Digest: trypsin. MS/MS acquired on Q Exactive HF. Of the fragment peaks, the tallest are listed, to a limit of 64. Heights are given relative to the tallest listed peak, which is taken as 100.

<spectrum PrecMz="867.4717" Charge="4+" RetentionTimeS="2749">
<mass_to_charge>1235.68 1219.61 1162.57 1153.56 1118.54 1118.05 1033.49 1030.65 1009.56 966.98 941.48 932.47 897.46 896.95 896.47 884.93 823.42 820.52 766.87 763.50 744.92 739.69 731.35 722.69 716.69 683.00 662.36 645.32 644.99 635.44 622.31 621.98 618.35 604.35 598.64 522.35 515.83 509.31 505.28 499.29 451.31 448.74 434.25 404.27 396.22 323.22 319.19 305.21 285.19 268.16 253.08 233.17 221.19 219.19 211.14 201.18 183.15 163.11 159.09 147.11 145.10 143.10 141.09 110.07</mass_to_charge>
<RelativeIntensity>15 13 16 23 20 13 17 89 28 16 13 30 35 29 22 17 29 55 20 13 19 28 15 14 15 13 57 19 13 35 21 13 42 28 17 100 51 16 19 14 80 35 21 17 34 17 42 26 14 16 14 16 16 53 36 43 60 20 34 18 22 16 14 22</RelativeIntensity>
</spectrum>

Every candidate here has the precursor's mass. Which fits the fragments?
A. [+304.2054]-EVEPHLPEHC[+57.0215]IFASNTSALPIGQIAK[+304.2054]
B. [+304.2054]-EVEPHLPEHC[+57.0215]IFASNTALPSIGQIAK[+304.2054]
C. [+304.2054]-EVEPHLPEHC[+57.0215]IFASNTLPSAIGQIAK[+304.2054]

A, i.e. [+304.2054]-EVEPHLPEHC[+57.0215]IFASNTSALPIGQIAK[+304.2054]. Per candidate, the matched b and y ions number 20 for A, 17 for B and 17 for C.

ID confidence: firm, 99%
Assignments:
immonium H 110.07
internal LP-CO 183.15
internal LP 211.14
internal PIG 268.16
internal PIGQ 396.22
b1 434.25
b5^2+ 448.74
y1 451.31
b6^2+ 505.28
internal PIGQI 509.31
y7^2+ 515.83
y2 522.35
b13^3+ 621.98
b13^3+ iso1 622.31
y3 635.44
b3 662.36
b16^3+ 722.69
y4 763.50
b10^2+ 766.87
y5 820.52
b11^2+ 823.42
b5 896.47
b12^2+ 896.95
b12^2+ iso1 897.46
b13^2+ 932.47
b14-H2O^2+ 966.98
b6 1009.56
y7 1030.65
b17-H2O^2+ 1118.05
b17-NH3^2+ 1118.54
b18-H2O^2+ 1153.56
b18^2+ 1162.57